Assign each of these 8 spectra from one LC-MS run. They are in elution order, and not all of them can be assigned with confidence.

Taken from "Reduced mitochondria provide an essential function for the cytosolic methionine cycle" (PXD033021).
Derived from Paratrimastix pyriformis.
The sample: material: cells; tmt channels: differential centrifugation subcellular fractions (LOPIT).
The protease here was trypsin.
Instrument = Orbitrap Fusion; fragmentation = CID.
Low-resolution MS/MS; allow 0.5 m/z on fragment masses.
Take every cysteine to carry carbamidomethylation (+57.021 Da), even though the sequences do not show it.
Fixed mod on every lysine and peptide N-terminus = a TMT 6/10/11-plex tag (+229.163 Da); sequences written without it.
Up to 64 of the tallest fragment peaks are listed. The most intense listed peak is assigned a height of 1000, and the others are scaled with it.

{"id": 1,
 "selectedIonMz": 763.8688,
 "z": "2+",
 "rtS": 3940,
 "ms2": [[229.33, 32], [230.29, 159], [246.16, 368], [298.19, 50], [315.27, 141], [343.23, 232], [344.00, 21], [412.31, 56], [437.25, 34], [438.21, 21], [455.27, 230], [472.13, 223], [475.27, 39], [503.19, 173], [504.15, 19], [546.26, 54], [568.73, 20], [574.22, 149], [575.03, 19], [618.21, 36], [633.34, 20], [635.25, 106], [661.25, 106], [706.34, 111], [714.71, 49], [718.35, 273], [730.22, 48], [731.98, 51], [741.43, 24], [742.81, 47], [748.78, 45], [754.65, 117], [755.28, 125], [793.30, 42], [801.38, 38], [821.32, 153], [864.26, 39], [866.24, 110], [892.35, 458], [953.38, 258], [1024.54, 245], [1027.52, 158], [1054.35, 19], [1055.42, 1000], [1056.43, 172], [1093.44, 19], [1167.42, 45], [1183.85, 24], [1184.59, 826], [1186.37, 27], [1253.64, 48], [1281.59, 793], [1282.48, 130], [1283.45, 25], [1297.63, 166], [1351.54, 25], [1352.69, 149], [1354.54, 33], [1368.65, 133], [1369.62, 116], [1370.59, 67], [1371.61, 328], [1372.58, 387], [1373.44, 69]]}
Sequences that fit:
1. ICASCAYPQ[Deamidated]AR 98%
Mods: deamidation on Q9
Intensity explained: 71%
Bond coverage: 9 of 10
Interpreted peaks: 246.16 [y2+]; 315.27 [a1+]; 343.23 [b1+]; 455.27 [y4-NH3+]; 472.13 [y4+]; 475.27 [a2+]; 503.19 [b2+]; 504.15 [b2+ M+1]; 546.26 [a3+]; 574.22 [b3+]; 575.03 [b3+ M+1]; 618.21 [y5-NH3+]; 633.34 [a4+]; 635.25 [y5+]; 661.25 [b4+]; 706.34 [y6+]; 754.65 [p-H2O++]; 793.30 [a5+]; 821.32 [b5+]; 866.24 [y7+]; 892.35 [b6+]; 953.38 [y8+]; 1024.54 [y9+]; 1055.42 [b7+]; 1056.43 [b7+ M+1]; 1167.42 [y10-NH3+]; 1184.59 [y10+]; 1253.64 [a9+]; 1281.59 [b9+]; 1282.48 [b9+ M+1]; 1352.69 [b10+]

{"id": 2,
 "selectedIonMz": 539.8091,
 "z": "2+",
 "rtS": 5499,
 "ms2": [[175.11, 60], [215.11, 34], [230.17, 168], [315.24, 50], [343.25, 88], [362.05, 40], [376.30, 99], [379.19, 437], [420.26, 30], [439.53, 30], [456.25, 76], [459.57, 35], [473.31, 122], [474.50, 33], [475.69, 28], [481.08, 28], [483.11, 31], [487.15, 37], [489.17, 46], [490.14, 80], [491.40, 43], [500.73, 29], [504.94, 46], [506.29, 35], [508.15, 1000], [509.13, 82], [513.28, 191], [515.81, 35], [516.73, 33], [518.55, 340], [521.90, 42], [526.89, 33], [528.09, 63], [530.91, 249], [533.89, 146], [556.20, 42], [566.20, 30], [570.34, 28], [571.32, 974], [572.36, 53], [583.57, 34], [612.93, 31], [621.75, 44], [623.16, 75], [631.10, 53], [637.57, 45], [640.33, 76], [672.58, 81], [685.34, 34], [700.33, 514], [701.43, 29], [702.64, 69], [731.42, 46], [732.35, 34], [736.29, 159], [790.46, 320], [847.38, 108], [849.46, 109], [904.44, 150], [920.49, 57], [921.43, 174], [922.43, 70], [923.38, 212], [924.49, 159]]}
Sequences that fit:
1. IIDEFGR 50%
2. LLDEFGR 50%
The I/L forms fit the peaks equally well.
Interpreted peaks under the best match: 175.11 [y1+]; 215.11 [y2-NH3+]; 315.24 [a1+]; 343.25 [b1+]; 379.19 [y3+]; 456.25 [b2+]; 490.14 [y4-H2O+]; 508.15 [y4+]; 509.13 [y4+ M+1]; 530.91 [p-H2O++]; 571.32 [b3+]; 572.36 [b3+ M+1]; 623.16 [y5+]; 700.33 [b4+]; 701.43 [b4+ M+1]; 736.29 [y6+]; 847.38 [b5+]; 904.44 [b6+]

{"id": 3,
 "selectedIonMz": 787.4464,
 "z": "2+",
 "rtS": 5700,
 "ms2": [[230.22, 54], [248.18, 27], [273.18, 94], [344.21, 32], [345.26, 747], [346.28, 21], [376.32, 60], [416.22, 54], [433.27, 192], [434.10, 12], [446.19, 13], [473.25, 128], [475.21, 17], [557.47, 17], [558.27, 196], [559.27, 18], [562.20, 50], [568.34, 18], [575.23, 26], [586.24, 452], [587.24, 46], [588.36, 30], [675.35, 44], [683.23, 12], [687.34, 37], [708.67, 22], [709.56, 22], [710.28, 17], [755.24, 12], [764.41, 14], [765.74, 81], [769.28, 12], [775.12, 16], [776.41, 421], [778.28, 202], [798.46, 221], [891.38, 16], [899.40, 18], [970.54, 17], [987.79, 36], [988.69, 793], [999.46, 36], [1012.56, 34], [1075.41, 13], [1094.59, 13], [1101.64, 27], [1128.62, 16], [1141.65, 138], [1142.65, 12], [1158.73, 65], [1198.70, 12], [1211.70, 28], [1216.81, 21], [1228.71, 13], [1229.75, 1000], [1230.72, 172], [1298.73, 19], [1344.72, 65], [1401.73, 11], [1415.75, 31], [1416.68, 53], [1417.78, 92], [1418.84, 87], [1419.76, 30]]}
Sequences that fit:
1. N[Deamidated]AGIPDTLEGK 98%
Mods: deamidation on N1
Intensity explained: 80%
Bond coverage: 9 of 10
Interpreted peaks: 345.26 [b1+]; 376.32 [y1+]; 416.22 [b2+]; 433.27 [y2+]; 434.10 [y2+ M+1]; 473.25 [b3+]; 558.27 [a4+]; 568.34 [b4-H2O+]; 586.24 [b4+]; 587.24 [b4+ M+1]; 675.35 [y4+]; 776.41 [y5+]; 778.28 [p-H2O++]; 798.46 [b6+]; 988.69 [y7+]; 1012.56 [b8+]; 1101.64 [y8+]; 1141.65 [b9+]; 1142.65 [b9+ M+1]; 1158.73 [y9+]; 1211.70 [y10-H2O+]; 1229.75 [y10+]; 1230.72 [y10+ M+1]

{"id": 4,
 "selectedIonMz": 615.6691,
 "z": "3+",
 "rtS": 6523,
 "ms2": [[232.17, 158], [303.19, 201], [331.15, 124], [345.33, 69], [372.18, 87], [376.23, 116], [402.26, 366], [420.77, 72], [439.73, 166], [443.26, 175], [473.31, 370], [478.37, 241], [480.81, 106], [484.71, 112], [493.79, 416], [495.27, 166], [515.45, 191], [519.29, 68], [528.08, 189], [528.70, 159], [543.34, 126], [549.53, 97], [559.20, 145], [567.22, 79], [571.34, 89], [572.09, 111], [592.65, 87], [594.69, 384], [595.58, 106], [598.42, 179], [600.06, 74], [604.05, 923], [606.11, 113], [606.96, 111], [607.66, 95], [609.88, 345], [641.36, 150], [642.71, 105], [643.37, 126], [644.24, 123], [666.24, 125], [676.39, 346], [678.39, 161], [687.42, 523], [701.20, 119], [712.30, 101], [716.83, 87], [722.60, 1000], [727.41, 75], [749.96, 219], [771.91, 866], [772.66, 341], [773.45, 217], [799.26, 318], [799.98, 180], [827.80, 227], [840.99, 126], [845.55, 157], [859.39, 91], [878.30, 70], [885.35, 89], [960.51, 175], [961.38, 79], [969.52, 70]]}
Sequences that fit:
1. N[Deamidated]DIAGALTSEQLVQR 95%
Mods: deamidation on N1
Intensity explained: 36%
Bond coverage: 8 of 14
Interpreted peaks: 303.19 [y2+]; 345.33 [b1+]; 402.26 [y3+]; 443.26 [b7++ or b2-NH3+]; 480.81 [y8++]; 493.79 [b8++]; 515.45 [y4+]; 609.88 [p-H2O+++]; 643.37 [y5+]; 666.24 [b11++]; 701.20 [b5+]; 722.60 [b12++]; 771.91 [b13++]; 859.39 [y7+]; 885.35 [b7+]; 960.51 [y8+]; 961.38 [y8+ M+1]; 969.52 [b8-NH3+]

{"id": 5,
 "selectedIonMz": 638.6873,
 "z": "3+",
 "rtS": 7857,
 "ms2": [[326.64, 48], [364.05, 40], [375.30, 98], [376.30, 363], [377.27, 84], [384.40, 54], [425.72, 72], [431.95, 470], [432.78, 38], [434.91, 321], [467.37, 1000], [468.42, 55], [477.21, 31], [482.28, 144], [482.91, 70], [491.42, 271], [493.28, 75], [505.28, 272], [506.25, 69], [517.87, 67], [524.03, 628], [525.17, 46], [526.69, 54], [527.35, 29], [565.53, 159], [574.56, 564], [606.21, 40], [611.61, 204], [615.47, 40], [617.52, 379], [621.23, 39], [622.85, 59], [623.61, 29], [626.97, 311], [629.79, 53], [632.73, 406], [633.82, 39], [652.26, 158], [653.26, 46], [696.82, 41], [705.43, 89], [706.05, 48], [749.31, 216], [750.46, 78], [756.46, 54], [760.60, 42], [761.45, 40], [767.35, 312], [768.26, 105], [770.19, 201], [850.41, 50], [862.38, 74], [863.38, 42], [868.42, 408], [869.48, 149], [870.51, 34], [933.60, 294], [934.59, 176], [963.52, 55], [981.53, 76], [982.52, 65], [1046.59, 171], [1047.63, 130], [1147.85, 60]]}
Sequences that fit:
1. FFPQLALTDM[Oxidation]EK 99%
Mods: oxidation on M10
Intensity explained: 75%
Bond coverage: 8 of 11
Peptide ends: one end was not made by the enzyme
Interpreted peaks: 375.30 [b4++ or y4-H2O++]; 376.30 [y1+]; 431.95 [b5++]; 434.91 [y5++]; 467.37 [b6++]; 482.28 [y6-H2O++]; 491.42 [y6++]; 505.28 [y2+]; 524.03 [b7++]; 526.69 [y7++]; 565.53 [b8-H2O++]; 574.56 [b8++]; 621.23 [b3+]; 632.73 [p-H2O+++]; 652.26 [y3+]; 653.26 [y3+ M+1]; 705.43 [b10++]; 749.31 [b4+ or y4-H2O+]; 767.35 [y4+]; 768.26 [y4+ M+1]; 770.19 [b11++]; 850.41 [y5-H2O+]; 862.38 [b5+]; 863.38 [b5+ M+1]; 868.42 [y5+]; 869.48 [y5+ M+1]; 933.60 [b6+]; 934.59 [b6+ M+1]; 981.53 [y6+]; 1046.59 [b7+]; 1047.63 [b7+ M+1]

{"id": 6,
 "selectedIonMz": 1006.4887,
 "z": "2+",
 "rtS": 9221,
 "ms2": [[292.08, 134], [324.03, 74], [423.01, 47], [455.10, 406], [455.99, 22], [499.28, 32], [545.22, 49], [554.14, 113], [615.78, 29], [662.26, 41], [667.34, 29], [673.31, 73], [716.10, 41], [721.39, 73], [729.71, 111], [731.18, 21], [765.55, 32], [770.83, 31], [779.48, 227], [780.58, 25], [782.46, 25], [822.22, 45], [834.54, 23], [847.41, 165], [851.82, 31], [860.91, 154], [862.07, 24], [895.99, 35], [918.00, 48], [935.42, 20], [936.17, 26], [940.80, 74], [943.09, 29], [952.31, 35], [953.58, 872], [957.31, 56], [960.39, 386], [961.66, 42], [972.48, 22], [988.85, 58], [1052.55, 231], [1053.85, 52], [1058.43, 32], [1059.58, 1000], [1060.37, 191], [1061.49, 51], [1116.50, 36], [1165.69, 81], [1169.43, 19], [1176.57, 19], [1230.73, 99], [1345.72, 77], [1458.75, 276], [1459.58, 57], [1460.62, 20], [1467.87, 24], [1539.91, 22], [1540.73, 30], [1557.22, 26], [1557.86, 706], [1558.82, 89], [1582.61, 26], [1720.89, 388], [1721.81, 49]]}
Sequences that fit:
1. EADGNMLVGNDIVYCL 99%
Mods: only the fixed ones
Intensity explained: 73%
Bond coverage: 10 of 15
Peptide ends: one end was not made by the enzyme
Interpreted peaks: 292.08 [y2+]; 455.10 [y3+]; 455.99 [y3+ M+1]; 545.22 [b3+]; 554.14 [y4+]; 667.34 [y5+]; 782.46 [y6+]; 847.41 [b6+]; 935.42 [y8-H2O+]; 953.58 [y8+]; 960.39 [b7+]; 1052.55 [y9+]; 1059.58 [b8+]; 1116.50 [b9+]; 1165.69 [y10+]; 1230.73 [b10+]; 1345.72 [b11+]; 1458.75 [b12+]; 1459.58 [b12+ M+1]; 1467.87 [y13+]; 1539.91 [b13-H2O+]; 1540.73 [b13-NH3+]; 1557.86 [b13+]; 1558.82 [b13+ M+1]; 1720.89 [b14+]; 1721.81 [b14+ M+1]

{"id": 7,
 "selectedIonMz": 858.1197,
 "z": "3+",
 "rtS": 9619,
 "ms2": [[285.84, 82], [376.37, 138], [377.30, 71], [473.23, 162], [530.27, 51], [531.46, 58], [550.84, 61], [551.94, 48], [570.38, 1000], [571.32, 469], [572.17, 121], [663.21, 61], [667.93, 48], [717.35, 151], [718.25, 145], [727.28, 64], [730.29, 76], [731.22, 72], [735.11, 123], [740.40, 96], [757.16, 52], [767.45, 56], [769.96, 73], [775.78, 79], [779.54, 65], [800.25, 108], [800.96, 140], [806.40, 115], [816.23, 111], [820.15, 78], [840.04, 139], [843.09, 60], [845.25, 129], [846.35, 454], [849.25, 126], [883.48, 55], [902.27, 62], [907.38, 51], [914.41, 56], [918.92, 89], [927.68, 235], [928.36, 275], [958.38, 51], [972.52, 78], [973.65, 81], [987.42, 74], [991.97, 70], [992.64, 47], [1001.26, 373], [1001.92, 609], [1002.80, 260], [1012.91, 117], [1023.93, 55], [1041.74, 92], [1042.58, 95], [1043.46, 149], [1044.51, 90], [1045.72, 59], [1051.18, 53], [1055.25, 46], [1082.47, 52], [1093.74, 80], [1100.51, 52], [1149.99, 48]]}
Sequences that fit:
1. LTGDLATAAGCSMLDFFPPK as its M+2 isotope 90%
Mods: only the fixed ones
Intensity explained: 45%
Bond coverage: 7 of 19
Interpreted peaks: 285.84 [y3++]; 376.37 [y1+]; 473.23 [y2+]; 550.84 [b10++]; 570.38 [y3+]; 571.32 [y3+ M+1]; 717.35 [y4+]; 800.25 [b6+ or y12++]; 846.35 [y5-H2O+]; 883.48 [b7-H2O+]; 927.68 [b16++]; 972.52 [b8+]; 1001.26 [b17++]; 1043.46 [b9+]; 1044.51 [b9+ M+1]; 1082.47 [b10-H2O+]; 1100.51 [b10+]

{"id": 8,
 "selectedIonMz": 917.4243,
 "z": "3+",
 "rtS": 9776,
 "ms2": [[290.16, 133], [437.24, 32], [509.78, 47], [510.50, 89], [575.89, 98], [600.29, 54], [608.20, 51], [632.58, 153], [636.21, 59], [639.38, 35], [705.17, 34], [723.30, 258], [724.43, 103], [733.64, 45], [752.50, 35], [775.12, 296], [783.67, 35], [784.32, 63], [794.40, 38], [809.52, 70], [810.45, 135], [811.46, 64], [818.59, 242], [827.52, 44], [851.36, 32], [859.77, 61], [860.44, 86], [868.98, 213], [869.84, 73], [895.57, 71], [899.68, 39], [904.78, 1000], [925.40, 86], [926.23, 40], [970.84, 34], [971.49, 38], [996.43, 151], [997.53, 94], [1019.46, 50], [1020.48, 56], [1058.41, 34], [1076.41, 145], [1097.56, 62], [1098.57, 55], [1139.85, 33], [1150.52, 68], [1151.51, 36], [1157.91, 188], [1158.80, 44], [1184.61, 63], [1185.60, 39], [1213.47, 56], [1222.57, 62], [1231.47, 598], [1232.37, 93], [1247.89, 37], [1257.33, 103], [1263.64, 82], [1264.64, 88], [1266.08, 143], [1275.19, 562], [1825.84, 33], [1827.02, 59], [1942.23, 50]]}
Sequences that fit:
1. FCADPQAMIDSTSTADPIYFSPS 90%
Mods: only the fixed ones
Intensity explained: 69%
Bond coverage: 13 of 22
Peptide ends: one end was not made by the enzyme
Interpreted peaks: 290.16 [y3+]; 437.24 [y4+]; 510.50 [b7++]; 575.89 [b8++]; 600.29 [y5+]; 608.20 [b3+]; 632.58 [b9++]; 723.30 [b4+]; 724.43 [b4+ M+1]; 775.12 [b12-H2O++]; 784.32 [b12++]; 810.45 [y7+]; 811.46 [y7+ M+1]; 818.59 [b13-H2O++]; 827.52 [b13++]; 868.98 [b14-H2O++]; 904.78 [b15-H2O++]; 925.40 [y8+]; 926.23 [y8+ M+1]; 970.84 [b16++]; 996.43 [y9+]; 997.53 [y9+ M+1]; 1019.46 [b7+]; 1076.41 [b18++]; 1097.56 [y10+]; 1098.57 [y10+ M+1]; 1150.52 [b8+]; 1151.51 [b8+ M+1]; 1157.91 [b19++]; 1184.61 [y11+]; 1185.60 [y11+ M+1]; 1231.47 [b20++]; 1263.64 [b9+]; 1825.84 [b15+]